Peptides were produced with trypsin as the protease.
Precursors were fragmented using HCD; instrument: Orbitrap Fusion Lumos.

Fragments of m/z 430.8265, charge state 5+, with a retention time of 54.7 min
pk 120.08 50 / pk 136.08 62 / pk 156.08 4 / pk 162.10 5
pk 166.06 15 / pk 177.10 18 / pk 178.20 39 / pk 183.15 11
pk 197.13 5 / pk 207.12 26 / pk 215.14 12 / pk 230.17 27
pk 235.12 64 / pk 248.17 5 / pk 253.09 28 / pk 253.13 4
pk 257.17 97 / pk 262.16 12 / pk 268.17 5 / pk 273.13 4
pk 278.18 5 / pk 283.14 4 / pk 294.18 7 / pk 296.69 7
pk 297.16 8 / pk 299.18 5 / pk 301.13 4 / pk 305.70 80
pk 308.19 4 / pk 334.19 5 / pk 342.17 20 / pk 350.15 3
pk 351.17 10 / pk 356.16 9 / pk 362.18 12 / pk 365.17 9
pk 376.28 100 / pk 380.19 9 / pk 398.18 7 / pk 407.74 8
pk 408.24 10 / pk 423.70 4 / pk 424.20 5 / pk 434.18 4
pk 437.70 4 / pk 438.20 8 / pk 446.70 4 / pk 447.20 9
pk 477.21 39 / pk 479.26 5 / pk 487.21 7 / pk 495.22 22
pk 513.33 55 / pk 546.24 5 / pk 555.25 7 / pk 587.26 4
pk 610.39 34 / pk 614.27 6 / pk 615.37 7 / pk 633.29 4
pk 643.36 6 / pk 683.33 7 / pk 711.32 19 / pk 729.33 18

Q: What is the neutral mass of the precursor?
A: Taking the proton mass 1.00728 off the m/z and then multiplying by 5 gives 2149.096 Da.

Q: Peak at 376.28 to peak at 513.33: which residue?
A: That is a gap of 137.05, so it matches histidine (H) (residue mass 137.06).

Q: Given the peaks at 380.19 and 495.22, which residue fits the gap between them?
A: The gap is 115.03, which matches aspartate (D), residue mass 115.03.

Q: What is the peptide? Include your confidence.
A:
  ELHDPHYFSPIGFPHK(tmt), probability 99%

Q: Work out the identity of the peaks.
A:
- y1, 376.28
- y2^2+, 257.17
- y3^2+, 305.70
- PH internal, 235.12
- imm(Y), 136.08
- y2, 513.33
- imm(F), 120.08
- b4-H2O, 477.21
- y3, 610.39
- HD internal, 253.09
- whole tag, 230.17
- PH-CO internal, 207.12
- b4, 495.22
- b6-H2O, 711.32
- b6, 729.33
- a2, 215.14
- b3-H2O, 362.18
- b6-H2O^2+, 356.16
- b6^2+, 365.17
- b3, 380.19
- y5^2+, 407.74
- PHY internal, 398.18
- HDPH internal, 487.21
- PIG internal, 268.17
- HY internal, 301.13
- b7-H2O^2+, 437.70
- HY-CO internal, 273.13
- b7^2+, 446.70
- HDP internal, 350.15

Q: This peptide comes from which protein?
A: Clusterin (Clu, Q06890), residues 198 to 213.

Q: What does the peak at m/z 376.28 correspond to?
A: For m/z 376.28, the assignment is y1: the last residue (K), charge 1+.

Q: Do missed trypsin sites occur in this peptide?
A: Missed cleavages: none.

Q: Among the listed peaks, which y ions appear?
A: y1, y2, y3 and y5.